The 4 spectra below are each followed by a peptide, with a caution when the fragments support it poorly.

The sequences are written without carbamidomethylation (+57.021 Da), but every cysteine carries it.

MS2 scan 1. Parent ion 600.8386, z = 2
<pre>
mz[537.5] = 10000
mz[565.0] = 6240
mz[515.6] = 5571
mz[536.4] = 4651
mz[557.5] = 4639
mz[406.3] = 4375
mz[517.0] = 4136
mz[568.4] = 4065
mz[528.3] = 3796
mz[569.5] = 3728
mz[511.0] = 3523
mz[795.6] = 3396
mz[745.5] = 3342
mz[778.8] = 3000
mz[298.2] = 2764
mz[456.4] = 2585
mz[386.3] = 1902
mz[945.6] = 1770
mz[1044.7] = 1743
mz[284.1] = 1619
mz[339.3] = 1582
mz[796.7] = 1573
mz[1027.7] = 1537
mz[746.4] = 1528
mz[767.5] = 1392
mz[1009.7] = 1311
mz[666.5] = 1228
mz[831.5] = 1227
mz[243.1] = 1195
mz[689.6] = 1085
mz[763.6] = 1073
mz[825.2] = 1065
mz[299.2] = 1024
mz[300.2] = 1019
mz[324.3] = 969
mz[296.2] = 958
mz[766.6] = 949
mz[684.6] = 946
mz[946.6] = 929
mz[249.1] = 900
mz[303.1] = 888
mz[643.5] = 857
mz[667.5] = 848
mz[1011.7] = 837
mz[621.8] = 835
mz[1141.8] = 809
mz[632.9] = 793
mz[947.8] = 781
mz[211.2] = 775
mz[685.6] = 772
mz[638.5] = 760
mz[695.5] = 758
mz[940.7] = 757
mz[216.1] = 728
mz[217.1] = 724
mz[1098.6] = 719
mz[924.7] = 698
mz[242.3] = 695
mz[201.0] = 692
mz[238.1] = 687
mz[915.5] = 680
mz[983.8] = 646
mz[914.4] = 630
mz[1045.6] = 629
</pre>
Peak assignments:
406.3	y4
745.5	y7
945.6	y9
1044.7	y10
456.4	b4
666.5	b6
795.6	b7
1027.7	y10-NH3
238.1	b2-H2O
536.4	b5-NH3
1009.7	b10-NH3
638.5	a6
767.5	a7
746.4	y7 13C
796.7	b7 13C
946.6	y9 13C
1045.6	y10 13C
Peptide: RVSLPLESGSR (0.85)
Theoretical neutral mass: 1199.6622 Da

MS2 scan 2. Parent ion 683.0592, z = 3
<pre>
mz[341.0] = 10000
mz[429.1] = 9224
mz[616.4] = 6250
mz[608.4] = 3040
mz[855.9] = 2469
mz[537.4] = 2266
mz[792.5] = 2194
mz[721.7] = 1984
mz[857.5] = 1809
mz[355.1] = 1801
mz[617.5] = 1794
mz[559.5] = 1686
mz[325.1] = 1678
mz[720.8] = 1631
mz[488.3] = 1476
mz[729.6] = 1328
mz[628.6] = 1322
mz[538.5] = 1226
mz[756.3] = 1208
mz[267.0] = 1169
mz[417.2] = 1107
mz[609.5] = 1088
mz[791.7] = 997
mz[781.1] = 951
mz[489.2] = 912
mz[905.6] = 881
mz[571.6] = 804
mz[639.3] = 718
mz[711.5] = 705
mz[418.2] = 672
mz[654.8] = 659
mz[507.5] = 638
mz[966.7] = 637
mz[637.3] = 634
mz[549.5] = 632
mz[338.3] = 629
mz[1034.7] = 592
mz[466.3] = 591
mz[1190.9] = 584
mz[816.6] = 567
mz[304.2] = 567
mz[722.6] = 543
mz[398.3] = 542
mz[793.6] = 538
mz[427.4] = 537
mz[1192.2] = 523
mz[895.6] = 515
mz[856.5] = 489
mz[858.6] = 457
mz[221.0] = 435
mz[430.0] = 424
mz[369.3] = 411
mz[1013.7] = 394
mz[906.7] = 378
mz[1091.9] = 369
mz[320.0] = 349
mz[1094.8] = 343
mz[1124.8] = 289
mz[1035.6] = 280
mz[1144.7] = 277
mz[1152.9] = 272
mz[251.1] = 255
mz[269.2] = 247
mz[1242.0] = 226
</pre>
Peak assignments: none made
Peptide: unidentified

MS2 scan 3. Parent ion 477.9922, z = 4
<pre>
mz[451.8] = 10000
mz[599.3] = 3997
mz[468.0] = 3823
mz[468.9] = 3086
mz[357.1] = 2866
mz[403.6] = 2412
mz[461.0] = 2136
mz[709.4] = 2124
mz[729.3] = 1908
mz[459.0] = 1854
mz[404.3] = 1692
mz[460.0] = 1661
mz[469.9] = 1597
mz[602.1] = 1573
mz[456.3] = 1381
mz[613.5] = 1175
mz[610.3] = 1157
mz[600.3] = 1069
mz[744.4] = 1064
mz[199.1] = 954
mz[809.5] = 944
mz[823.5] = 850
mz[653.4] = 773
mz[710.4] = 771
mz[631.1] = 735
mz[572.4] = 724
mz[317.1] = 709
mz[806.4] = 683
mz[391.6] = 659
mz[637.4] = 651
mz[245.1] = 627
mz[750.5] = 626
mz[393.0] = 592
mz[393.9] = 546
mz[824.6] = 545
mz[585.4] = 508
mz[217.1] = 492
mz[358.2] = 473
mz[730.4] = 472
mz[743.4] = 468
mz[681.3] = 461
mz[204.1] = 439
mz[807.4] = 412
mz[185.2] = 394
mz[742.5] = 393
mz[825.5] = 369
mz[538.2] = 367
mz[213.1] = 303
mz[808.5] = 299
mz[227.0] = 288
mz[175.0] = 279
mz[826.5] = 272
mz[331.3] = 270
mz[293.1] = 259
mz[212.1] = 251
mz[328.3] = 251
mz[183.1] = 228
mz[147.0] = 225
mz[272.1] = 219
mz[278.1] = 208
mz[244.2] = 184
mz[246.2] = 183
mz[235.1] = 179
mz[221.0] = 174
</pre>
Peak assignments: none made
Peptide: none found

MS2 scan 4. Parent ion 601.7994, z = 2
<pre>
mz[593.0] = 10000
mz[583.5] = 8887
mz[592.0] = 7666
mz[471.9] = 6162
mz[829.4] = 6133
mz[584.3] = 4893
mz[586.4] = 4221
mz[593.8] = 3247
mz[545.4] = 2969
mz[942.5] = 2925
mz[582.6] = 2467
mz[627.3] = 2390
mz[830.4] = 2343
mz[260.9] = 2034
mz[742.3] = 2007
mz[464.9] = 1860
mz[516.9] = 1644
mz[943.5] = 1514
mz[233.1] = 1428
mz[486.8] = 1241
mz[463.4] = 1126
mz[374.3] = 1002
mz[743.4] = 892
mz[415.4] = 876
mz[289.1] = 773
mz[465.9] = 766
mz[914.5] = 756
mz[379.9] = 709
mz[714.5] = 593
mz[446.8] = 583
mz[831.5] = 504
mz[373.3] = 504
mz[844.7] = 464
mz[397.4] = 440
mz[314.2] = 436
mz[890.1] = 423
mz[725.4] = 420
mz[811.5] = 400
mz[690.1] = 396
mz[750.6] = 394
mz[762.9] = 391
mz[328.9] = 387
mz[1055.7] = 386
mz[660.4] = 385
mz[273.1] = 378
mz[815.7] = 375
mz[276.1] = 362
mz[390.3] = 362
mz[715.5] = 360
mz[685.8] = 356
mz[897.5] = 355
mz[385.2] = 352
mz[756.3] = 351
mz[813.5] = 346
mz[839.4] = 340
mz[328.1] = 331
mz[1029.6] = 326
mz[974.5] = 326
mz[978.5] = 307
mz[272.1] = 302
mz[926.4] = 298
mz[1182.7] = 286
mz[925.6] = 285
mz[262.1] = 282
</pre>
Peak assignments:
289.1	y2
627.3	y5
314.2	y5^2+
742.3	y6
829.4	y7
415.4	y7^2+
942.5	y8
471.9	y8^2+
545.4	y9^2+
260.9	b2
374.3	b3
914.5	b8
272.1	y2-NH3
725.4	y6-NH3
811.5	y7-H2O
897.5	b8-NH3
233.1	a2
593.0	precursor-H2O^2+
743.4	y6 13C
830.4	y7 13C
943.5	y8 13C
Peptide: LFISDSNHNR (0.90)
Theoretical neutral mass: 1201.5840 Da

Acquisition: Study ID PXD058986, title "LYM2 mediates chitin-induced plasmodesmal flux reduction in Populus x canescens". This one is from Populus tremula x Populus alba. The study asks whether poplar LYM2 paralogs and PcLYM2-2 splice variants are made as proteins and bind chitin. Leaf protein extracts of soil-grown grey poplar were enriched on chitin magnetic beads, and the pull-downs were separated by SDS-PAGE, digested in-gel and analysed by LC-MS/MS; there is no control group. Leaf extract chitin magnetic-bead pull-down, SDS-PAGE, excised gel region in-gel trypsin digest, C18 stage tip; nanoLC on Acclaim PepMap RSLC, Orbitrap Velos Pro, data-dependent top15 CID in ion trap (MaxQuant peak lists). Protease: trypsin. What were the spectra measured on? LTQ Orbitrap Velos. Fragment tolerance: 0.5 m/z.